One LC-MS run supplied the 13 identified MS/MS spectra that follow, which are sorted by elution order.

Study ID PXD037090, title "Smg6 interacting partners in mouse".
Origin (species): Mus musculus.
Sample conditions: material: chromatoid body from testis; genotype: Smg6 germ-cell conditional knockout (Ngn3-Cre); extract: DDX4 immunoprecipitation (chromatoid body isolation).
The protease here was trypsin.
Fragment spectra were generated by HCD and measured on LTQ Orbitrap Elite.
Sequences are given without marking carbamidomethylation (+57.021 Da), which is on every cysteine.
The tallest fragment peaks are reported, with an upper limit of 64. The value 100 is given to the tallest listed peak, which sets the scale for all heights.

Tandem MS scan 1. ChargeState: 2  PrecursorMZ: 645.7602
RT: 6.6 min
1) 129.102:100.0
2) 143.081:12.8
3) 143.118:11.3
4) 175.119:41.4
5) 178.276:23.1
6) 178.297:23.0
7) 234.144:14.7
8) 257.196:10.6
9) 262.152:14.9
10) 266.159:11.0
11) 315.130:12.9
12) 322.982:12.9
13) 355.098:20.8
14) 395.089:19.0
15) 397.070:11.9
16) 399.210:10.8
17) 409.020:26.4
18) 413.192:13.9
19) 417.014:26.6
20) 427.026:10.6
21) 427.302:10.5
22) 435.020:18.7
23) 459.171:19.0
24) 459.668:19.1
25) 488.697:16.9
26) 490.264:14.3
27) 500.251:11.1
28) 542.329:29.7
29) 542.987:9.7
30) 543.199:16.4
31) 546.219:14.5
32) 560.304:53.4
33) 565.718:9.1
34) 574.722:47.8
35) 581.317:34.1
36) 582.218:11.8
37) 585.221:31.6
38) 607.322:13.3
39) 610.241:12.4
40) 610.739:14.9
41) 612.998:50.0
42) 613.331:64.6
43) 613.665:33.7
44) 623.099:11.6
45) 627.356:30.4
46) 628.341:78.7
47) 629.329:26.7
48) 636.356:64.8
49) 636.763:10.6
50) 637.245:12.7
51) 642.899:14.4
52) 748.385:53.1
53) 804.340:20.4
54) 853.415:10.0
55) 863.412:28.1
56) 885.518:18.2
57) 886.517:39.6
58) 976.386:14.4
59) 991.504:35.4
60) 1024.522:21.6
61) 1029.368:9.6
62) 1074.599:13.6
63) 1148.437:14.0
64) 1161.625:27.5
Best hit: AAGDGDCGSTHSR (prob. 0.99)
Calculated monoisotopic mass: 1289.5055 Da; Share of listed intensity explained: 18%; Cleavages seen: 8 of 12; Taxon: Mus musculus; Neutral mass: 1289.506 Da
Matched peaks:
175.119	y1+
262.152	y2+
399.210	y3+
500.251	y4+
804.340	y7+
976.386	y9+
488.697	y9++
1148.437	y11+
574.722	y11++
610.241	y12++
143.081	b2+
315.130	b4+
1029.368	b11+
565.718	y11-H2O++
637.245	parent-NH3++
610.739	y12++ M+1

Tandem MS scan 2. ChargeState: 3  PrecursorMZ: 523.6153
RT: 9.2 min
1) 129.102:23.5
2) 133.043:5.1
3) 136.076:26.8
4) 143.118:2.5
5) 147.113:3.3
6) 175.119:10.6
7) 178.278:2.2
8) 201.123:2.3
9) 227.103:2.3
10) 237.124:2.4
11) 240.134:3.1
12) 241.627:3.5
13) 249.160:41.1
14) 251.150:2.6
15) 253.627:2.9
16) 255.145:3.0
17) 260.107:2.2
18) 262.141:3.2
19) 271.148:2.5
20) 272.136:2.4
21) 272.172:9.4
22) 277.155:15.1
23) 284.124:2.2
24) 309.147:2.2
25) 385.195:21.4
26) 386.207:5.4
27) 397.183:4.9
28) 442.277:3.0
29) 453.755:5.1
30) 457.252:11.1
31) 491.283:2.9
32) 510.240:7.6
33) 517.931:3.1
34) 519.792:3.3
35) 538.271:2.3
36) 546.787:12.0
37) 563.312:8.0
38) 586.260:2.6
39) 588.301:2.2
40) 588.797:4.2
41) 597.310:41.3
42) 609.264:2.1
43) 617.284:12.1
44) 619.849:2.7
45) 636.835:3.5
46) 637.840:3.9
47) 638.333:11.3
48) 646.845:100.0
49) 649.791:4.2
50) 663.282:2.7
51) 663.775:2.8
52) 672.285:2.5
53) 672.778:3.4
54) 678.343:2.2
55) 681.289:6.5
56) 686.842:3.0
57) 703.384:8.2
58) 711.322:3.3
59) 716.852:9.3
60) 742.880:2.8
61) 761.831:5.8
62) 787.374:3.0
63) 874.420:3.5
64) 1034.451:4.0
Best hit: YIVTGENGHRPAVR (prob. 0.99)
Calculated monoisotopic mass: 1567.8219 Da; Share of listed intensity explained: 56%; Cleavages seen: 7 of 13; Taxon: Mus musculus; Neutral mass: 1567.824 Da
Matched peaks:
175.119	y1+
442.277	y4+
453.755	y8++
546.787	y10++
597.310	y11++
646.845	y12++
703.384	y13++
277.155	b2+
538.271	y10-NH3++
588.301	y11-H2O++
588.797	y11-NH3++
637.840	y12-H2O++
638.333	y12-NH3++
249.160	a2+
201.123	VT internal
136.076	imm(Y)

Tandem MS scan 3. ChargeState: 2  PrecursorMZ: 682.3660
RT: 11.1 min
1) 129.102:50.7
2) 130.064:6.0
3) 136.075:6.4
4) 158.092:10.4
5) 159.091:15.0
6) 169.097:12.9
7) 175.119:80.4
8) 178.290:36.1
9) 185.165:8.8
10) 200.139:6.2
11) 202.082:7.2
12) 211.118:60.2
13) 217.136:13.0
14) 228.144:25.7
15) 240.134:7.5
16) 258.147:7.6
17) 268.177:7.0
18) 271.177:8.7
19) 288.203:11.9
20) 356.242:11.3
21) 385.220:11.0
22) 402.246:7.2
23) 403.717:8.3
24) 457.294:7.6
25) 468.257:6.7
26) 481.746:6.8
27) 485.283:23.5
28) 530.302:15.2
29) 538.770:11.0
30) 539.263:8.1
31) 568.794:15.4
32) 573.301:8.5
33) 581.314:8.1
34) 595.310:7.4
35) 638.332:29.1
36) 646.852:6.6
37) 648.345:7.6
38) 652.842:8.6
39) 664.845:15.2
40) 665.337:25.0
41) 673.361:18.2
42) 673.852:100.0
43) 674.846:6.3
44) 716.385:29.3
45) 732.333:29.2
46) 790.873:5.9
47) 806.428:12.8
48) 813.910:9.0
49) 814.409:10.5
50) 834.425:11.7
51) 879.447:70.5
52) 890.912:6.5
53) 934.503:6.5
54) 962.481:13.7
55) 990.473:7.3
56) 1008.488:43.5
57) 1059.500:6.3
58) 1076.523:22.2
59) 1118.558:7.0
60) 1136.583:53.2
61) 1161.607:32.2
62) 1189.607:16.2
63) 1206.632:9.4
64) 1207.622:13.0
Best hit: ARKEYWQNLR (prob. 0.99)
Calculated monoisotopic mass: 1362.7157 Da; Share of listed intensity explained: 68%; Cleavages seen: 9 of 9; Taxon: Mus musculus; Neutral mass: 1362.717 Da
Matched peaks:
175.119	y1+
288.203	y2+
402.246	y3+
530.302	y4+
716.385	y5+
879.447	y6+
1008.488	y7+
1136.583	y8+
568.794	y8++
646.852	y9++
228.144	b2+
356.242	b3+
485.283	b4+
648.345	b5+
834.425	b6+
962.481	b7+
481.746	b7++
1076.523	b8+
538.770	b8++
1189.607	b9+
595.310	b9++
158.092	y1-NH3+
271.177	y2-NH3+
385.220	y3-NH3+
990.473	y7-H2O+
638.332	y9-NH3++
211.118	b2-NH3+
468.257	b4-NH3+
1059.500	b8-NH3+
806.428	a6+
673.361	parent-H2O++
673.852	parent-NH3++
240.134	KE-H2O internal
258.147	KE internal
136.075	imm(Y)
159.091	imm(W)

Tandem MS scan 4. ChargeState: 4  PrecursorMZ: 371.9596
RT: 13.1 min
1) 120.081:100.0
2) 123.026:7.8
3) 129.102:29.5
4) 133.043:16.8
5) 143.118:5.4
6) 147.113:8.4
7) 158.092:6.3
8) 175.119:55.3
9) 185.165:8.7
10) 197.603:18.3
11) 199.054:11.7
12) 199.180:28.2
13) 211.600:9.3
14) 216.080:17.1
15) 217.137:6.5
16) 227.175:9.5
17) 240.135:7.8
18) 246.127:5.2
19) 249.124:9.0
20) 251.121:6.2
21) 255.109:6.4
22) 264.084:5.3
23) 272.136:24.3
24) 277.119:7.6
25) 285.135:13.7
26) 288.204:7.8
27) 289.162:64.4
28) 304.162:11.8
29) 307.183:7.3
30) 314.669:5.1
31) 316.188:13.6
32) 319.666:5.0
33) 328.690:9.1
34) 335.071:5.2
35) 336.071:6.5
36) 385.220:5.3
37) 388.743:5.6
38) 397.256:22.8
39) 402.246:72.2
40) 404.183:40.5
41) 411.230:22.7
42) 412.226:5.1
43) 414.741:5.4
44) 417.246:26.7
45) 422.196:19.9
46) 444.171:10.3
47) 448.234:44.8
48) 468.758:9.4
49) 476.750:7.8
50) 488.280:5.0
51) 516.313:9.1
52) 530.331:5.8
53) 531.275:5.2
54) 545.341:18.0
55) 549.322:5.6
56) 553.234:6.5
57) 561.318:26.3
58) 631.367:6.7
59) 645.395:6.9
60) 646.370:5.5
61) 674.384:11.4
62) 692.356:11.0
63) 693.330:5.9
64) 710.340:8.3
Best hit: ILKHGINCFINR (prob. 0.99)
Calculated monoisotopic mass: 1483.8082 Da; Share of listed intensity explained: 40%; Cleavages seen: 6 of 11; Taxon: Mus musculus; Neutral mass: 1483.809 Da
Matched peaks:
175.119	y1+
289.162	y2+
402.246	y3+
227.175	b2+
388.743	b7++
468.758	b8++
158.092	y1-NH3+
272.136	y2-NH3+
385.220	y3-NH3+
199.180	a2+
120.081	imm(F)
133.043	imm(C(cam))

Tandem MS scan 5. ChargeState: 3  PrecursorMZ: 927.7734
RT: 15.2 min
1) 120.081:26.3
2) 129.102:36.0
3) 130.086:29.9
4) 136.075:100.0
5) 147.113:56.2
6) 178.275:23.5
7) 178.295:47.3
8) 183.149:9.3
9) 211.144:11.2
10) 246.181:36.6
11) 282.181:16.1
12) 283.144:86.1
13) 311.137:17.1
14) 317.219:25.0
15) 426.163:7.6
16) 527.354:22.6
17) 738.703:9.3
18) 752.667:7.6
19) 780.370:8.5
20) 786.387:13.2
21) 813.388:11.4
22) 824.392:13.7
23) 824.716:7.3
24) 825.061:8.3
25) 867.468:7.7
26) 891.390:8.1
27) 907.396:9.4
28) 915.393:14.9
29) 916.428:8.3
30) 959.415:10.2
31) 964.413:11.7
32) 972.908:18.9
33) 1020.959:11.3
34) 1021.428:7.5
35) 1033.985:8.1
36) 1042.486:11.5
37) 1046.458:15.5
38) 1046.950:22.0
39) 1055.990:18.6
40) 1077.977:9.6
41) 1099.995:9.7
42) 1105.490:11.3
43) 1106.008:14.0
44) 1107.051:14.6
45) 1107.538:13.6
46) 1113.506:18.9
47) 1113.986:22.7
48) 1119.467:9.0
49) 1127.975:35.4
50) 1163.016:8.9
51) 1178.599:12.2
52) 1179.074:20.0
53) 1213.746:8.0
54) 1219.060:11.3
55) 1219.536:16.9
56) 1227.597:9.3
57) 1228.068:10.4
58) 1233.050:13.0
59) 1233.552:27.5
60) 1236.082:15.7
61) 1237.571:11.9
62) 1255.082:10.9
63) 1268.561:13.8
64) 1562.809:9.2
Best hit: YFDGSGGNNHAVEHYRETGYPLAVK (prob. 0.90)
Calculated monoisotopic mass: 2780.2943 Da; Share of listed intensity explained: 58%; Cleavages seen: 8 of 24; Taxon: Mus musculus; Neutral mass: 2780.298 Da
Matched peaks:
147.113	y1+
246.181	y2+
317.219	y3+
527.354	y5+
1562.809	y13+
1236.082	y23++
824.392	y23+++
311.137	b2+
426.163	b3+
1219.536	b12+
1046.458	b19++
1127.975	b20++
1233.050	b22++
1268.561	b23++
129.102	y1-H2O+
130.086	y1-NH3+
1227.597	y23-NH3++
1119.467	b20-NH3++
283.144	a2+
183.149	PL-CO internal
211.144	PL internal
282.181	PLA internal
120.081	imm(F)
136.075	imm(Y)
1046.950	b19++ M+1
1233.552	b22++ M+1

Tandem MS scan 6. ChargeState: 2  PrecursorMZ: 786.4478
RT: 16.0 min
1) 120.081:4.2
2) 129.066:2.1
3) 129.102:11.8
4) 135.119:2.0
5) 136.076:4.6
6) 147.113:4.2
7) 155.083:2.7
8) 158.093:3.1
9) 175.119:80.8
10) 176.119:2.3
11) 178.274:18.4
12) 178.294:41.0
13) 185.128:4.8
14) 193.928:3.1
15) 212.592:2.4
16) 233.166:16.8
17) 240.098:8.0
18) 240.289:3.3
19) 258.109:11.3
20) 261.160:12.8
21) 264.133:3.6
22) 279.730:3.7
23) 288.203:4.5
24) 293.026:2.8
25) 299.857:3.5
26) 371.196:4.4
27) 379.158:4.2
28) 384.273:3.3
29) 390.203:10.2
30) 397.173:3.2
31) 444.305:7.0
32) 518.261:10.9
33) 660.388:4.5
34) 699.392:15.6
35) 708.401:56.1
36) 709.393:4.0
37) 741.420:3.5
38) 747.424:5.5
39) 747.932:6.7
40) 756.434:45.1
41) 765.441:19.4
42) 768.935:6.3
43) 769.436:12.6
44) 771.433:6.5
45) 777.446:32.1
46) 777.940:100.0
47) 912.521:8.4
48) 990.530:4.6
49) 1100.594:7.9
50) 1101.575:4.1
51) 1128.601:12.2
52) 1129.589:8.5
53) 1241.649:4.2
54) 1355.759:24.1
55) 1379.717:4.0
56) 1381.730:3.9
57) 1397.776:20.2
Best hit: LAIRESIESEIRR (prob. 0.90)
Calculated monoisotopic mass: 1570.8791 Da; Share of listed intensity explained: 42%; Cleavages seen: 5 of 12; Taxon: Mus musculus; Neutral mass: 1570.881 Da
Matched peaks:
175.119	y1+
444.305	y3+
660.388	y5+
185.128	b2+
912.521	b8+
1128.601	b10+
1241.649	b11+
1397.776	b12+
699.392	b12++
158.093	y1-NH3+
1101.575	y9-NH3+
1100.594	a10+
777.446	parent-H2O++
777.940	parent-NH3++

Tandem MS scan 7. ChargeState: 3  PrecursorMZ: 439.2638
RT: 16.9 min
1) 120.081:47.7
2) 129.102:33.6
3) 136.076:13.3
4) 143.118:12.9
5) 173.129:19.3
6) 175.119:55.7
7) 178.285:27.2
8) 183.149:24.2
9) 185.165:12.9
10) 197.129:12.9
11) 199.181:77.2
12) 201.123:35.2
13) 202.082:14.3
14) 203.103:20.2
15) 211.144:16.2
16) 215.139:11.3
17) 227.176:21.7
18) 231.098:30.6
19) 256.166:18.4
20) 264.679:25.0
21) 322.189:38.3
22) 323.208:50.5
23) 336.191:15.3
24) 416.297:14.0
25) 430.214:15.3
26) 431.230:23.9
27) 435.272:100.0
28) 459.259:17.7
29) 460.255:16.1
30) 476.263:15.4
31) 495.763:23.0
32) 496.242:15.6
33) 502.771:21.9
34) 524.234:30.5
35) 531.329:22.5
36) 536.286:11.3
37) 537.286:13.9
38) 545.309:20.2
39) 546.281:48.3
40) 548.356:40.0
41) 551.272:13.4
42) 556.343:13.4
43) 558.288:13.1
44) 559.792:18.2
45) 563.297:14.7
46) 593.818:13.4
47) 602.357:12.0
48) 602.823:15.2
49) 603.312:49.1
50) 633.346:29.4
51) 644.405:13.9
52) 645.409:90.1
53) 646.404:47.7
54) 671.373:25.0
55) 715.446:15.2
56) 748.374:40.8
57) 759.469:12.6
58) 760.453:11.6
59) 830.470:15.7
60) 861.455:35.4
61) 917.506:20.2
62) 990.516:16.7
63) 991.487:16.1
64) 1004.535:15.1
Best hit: KKDAIDPLLFR (prob. 0.99)
Calculated monoisotopic mass: 1314.7660 Da; Share of listed intensity explained: 32%; Cleavages seen: 7 of 10; Taxon: Mus musculus; Neutral mass: 1314.770 Da
Matched peaks:
175.119	y1+
322.189	y2+
435.272	y3+
548.356	y4+
645.409	y5+
323.208	y5++
129.102	b2++
556.343	b5+
671.373	b6+
336.191	b6++
531.329	y4-NH3+
120.081	imm(F)

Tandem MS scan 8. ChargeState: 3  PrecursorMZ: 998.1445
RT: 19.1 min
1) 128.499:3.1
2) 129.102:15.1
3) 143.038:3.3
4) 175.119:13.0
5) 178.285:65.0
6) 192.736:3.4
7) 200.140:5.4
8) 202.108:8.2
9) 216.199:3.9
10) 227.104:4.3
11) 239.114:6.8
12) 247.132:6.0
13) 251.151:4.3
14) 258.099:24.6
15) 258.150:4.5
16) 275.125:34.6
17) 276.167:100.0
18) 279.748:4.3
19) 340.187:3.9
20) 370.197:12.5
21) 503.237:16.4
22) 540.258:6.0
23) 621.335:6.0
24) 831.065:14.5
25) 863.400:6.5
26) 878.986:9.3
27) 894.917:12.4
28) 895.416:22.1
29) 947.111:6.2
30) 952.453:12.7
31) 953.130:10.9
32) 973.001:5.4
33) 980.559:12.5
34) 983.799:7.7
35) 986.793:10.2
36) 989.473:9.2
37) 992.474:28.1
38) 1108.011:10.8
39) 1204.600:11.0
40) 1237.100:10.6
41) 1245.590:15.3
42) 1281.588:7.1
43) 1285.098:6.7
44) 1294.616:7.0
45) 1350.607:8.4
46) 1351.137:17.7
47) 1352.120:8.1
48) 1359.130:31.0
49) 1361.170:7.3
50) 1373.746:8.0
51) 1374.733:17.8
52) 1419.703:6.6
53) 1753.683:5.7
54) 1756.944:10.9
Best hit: HHLDGETEEERIRADIVENQVMDTR (prob. 0.90)
Calculated monoisotopic mass: 2991.4105 Da; Share of listed intensity explained: 49%; Cleavages seen: 8 of 24; Taxon: Mus musculus; Neutral mass: 2991.412 Da
Matched peaks:
175.119	y1+
276.167	y2+
863.400	y7+
1204.600	y10+
973.001	y16++
1245.590	y21++
952.453	y24+++
275.125	b2+
503.237	b4+
894.917	b15++
1359.130	b23++
1351.137	y23-NH3++
370.197	b3-H2O+
247.132	a2+
992.474	parent-NH3+++
251.151	HL internal
895.416	b15++ M+1

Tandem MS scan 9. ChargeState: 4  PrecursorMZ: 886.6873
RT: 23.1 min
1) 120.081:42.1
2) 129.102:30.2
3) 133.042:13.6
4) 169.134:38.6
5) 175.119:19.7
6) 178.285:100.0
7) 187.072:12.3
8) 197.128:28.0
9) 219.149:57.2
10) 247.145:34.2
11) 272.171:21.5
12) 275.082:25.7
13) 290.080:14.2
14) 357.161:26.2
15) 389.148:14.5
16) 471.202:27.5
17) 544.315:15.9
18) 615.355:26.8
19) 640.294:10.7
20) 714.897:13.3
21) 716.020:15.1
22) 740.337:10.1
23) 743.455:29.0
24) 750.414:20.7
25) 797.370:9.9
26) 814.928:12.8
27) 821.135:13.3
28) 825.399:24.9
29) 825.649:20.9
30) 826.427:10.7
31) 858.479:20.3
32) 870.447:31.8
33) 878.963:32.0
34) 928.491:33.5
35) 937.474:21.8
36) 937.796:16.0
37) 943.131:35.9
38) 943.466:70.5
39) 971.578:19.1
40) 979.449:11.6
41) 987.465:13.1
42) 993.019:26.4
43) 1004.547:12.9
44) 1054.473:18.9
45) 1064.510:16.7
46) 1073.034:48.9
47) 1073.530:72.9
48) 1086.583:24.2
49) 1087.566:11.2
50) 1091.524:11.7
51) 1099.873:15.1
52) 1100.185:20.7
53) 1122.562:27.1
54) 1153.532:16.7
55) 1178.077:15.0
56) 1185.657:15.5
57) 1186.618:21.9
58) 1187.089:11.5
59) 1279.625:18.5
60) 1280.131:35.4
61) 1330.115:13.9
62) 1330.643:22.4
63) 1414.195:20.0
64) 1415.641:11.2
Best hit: VFPVCNPATGEQVCEVQEADKVDIDKAVQAAR (prob. 0.99)
Calculated monoisotopic mass: 3542.7134 Da; Share of listed intensity explained: 71%; Cleavages seen: 21 of 31; Taxon: Mus musculus; Neutral mass: 3542.720 Da
Matched peaks:
175.119	y1+
544.315	y5+
615.355	y6+
743.455	y7+
858.479	y8+
971.578	y9+
1086.583	y10+
1185.657	y11+
714.897	y13++
750.414	y14++
814.928	y15++
878.963	y16++
928.491	y17++
993.019	y18++
1073.034	y19++
1122.562	y20++
1186.618	y21++
1279.625	y23++
1414.195	y26++
943.131	y26+++
1099.873	y30+++
247.145	b2+
1100.185	b30+++
870.447	y16-NH3++
1064.510	y19-NH3++
1178.077	y21-NH3++
797.370	b7-NH3+
219.149	a2+
169.134	PV-CO internal
187.072	GE internal
197.128	PV internal
275.082	CN internal
290.080	CE internal
357.161	PVC internal
389.148	VCE internal
471.202	PVCN internal
120.081	imm(F)
133.042	imm(C(cam))
943.466	y26+++ M+1
1073.530	y19++ M+1
1280.131	y23++ M+1

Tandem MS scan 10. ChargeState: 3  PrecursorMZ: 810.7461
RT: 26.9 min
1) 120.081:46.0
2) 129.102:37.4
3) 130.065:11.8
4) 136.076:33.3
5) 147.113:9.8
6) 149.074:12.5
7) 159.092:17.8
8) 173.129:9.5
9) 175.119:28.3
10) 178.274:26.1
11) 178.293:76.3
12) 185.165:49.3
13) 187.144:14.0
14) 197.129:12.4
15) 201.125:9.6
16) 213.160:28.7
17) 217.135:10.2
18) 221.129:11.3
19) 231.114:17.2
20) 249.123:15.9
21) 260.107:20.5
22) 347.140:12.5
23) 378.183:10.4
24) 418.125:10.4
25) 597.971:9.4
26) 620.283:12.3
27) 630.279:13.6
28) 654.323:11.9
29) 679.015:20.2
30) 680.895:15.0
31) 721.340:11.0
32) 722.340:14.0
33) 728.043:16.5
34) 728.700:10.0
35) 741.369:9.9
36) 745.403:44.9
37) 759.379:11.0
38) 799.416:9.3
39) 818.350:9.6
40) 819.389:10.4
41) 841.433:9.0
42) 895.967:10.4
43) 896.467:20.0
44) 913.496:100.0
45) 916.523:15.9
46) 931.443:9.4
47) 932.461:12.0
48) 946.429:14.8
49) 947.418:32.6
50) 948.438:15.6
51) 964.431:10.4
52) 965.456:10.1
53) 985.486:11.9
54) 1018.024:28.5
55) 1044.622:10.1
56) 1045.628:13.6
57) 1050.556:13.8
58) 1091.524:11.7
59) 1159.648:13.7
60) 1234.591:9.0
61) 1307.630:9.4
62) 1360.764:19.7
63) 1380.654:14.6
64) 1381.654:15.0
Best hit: FTFPFHQALSGFHPAPLCSIR (prob. 0.90)
Calculated monoisotopic mass: 2429.2103 Da; Share of listed intensity explained: 36%; Cleavages seen: 7 of 20; Taxon: Mus musculus; Neutral mass: 2429.216 Da
Matched peaks:
175.119	y1+
745.403	y6+
913.496	y8+
1050.556	y9+
895.967	y16++
1018.024	y18++
679.015	y18+++
728.043	y19+++
249.123	b2+
1380.654	b12+
759.379	b13++
799.416	y7-NH3+
896.467	y8-NH3+
231.114	b2-H2O+
378.183	b3-H2O+
221.129	a2+
120.081	imm(F)
1381.654	b12+ M+1

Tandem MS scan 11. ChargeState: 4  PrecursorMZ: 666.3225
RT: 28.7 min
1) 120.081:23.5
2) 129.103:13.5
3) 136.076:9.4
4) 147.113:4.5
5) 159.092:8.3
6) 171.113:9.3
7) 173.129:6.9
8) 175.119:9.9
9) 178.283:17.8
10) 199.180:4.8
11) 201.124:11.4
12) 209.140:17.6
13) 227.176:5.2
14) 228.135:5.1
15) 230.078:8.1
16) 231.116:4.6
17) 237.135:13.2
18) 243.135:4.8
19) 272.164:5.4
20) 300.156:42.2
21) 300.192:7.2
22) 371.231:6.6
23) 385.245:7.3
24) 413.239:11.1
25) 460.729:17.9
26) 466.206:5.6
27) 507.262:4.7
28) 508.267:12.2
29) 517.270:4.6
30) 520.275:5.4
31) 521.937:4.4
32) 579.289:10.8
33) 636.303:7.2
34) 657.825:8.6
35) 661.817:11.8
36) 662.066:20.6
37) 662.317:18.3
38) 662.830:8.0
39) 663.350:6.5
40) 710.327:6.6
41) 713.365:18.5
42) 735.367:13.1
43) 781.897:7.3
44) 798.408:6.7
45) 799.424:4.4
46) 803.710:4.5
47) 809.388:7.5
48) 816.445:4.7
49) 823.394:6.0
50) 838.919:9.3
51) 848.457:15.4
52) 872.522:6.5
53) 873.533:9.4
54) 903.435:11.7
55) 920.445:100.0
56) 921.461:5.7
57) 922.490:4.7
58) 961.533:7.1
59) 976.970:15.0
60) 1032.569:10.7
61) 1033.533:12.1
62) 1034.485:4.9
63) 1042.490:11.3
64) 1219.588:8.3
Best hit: HVDNIMFENHTVADRFLDFWR (prob. 0.99)
Calculated monoisotopic mass: 2661.2547 Da; Share of listed intensity explained: 34%; Cleavages seen: 11 of 20; Taxon: Mus musculus; Neutral mass: 2661.261 Da
Matched peaks:
175.119	y1+
508.267	y3+
520.275	y7++
713.365	y11++
781.897	y12++
838.919	y13++
903.435	y14++
976.970	y15++
1042.490	y16++
809.388	y19+++
237.135	b2+
466.206	b4+
579.289	b5+
710.327	b6+
209.140	a2+
661.817	parent-H2O++++
662.066	parent-NH3++++
120.081	imm(F)
159.092	imm(W)
662.317	parent-NH3++++ M+1

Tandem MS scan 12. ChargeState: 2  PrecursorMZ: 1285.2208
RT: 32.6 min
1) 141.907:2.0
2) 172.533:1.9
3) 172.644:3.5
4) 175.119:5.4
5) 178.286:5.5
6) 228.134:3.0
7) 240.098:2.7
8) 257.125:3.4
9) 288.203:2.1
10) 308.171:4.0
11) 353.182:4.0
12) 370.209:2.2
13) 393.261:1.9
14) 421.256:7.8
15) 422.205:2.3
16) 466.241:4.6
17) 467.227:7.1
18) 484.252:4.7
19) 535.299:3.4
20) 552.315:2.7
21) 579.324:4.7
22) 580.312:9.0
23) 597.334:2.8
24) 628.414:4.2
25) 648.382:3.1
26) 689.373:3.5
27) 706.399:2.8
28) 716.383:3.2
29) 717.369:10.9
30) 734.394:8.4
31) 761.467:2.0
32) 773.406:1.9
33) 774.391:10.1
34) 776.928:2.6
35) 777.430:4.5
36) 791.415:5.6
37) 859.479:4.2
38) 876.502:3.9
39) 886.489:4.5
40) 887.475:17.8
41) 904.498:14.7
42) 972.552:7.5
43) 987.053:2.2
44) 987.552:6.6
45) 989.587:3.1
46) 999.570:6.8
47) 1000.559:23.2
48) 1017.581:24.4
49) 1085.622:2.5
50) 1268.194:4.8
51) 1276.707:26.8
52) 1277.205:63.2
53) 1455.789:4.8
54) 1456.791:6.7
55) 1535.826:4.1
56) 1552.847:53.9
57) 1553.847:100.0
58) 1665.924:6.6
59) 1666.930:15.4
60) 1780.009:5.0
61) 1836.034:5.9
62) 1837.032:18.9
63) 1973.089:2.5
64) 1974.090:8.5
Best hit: QQLNIHGLLPPCIISQELQVLR (prob. 0.99)
Calculated monoisotopic mass: 2568.4210 Da; Share of listed intensity explained: 84%; Cleavages seen: 14 of 21; Taxon: Mus musculus; Neutral mass: 2568.427 Da
Matched peaks:
175.119	y1+
288.203	y2+
628.414	y5+
972.552	y8+
1085.622	y9+
1455.789	y12+
1552.847	y13+
776.928	y13++
1665.924	y14+
1836.034	y16+
1973.089	y17+
987.053	y17++
257.125	b2+
370.209	b3+
484.252	b4+
597.334	b5+
734.394	b6+
791.415	b7+
904.498	b8+
1017.581	b9+
1535.826	y13-NH3+
240.098	b2-NH3+
353.182	b3-NH3+
466.241	b4-H2O+
467.227	b4-NH3+
579.324	b5-H2O+
580.312	b5-NH3+
716.383	b6-H2O+
717.369	b6-NH3+
773.406	b7-H2O+
774.391	b7-NH3+
886.489	b8-H2O+
887.475	b8-NH3+
999.570	b9-H2O+
1000.559	b9-NH3+
706.399	a6+
876.502	a8+
989.587	a9+
1276.707	parent-NH3++
228.134	LN internal
308.171	IHG internal
421.256	IHGL internal
777.430	y13++ M+1
1277.205	parent-NH3++ M+1
1456.791	y12+ M+1
1553.847	y13+ M+1

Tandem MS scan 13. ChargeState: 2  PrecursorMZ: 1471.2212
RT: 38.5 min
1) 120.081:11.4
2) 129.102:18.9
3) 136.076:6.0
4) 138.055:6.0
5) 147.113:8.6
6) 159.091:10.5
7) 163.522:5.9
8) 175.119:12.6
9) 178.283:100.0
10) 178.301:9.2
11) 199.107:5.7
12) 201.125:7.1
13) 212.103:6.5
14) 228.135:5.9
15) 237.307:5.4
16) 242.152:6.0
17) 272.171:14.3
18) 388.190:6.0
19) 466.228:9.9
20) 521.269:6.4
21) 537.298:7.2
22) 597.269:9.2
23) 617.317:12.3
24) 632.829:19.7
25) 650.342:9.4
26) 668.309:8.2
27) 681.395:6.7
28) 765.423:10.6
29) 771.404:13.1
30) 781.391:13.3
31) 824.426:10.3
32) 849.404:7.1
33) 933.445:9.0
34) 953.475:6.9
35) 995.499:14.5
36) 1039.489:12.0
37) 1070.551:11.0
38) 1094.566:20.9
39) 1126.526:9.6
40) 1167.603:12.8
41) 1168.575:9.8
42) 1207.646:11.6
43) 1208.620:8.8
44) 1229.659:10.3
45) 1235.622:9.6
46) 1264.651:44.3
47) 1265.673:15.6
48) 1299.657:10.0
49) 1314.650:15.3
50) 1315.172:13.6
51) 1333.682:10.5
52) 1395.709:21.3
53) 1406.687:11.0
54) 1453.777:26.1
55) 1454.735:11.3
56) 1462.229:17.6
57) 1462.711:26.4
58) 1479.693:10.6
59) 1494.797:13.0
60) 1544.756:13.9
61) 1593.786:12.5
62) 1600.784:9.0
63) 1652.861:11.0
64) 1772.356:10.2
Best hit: MPDGPVALEESYSAVMGIVTEVEQYVK (prob. 0.99)
Calculated monoisotopic mass: 2940.4137 Da; Share of listed intensity explained: 31%; Cleavages seen: 15 of 26; Taxon: Mus musculus; Neutral mass: 2940.428 Da
Matched peaks:
147.113	y1+
537.298	y4+
765.423	y6+
995.499	y8+
1094.566	y9+
1207.646	y10+
1395.709	y12+
1494.797	y13+
1652.861	y15+
1299.657	y24++
597.269	b6+
668.309	b7+
781.391	b8+
1039.489	b10+
1126.526	b11+
129.102	y1-H2O+
1462.229	parent-H2O++
1462.711	parent-NH3++
466.228	PDGPV internal
136.076	imm(Y)